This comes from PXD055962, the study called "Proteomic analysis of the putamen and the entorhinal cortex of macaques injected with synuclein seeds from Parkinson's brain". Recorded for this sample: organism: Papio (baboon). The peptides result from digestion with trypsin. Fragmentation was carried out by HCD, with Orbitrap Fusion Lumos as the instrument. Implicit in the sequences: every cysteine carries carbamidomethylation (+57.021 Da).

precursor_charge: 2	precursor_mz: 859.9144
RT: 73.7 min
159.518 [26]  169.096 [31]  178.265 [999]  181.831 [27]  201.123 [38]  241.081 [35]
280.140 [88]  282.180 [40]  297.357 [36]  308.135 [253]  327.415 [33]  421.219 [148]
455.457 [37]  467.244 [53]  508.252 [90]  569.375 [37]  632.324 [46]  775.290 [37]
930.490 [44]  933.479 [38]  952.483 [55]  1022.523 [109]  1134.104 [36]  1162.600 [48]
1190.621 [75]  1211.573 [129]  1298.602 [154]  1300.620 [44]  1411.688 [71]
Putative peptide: (+42.01)-AGHLSPGFFMEELNK (confidence 90%)
Formula: C78H115N19O23S
Explained intensity: 34%
Bond coverage: 4 of 14
Protein: Interferon-induced, double-stranded RNA-activated protein kinase (EIF2AK2, A0A096NH56)
Neutral mass: 1717.814 Da
Order taken from the database: A1-H3, P6-M10, E11-K15
Annotated peaks: y5 632.324; y10 1211.573; y11 1298.602; y12 1411.688; b3 308.135; b4 421.219; b5 508.252; a3 280.140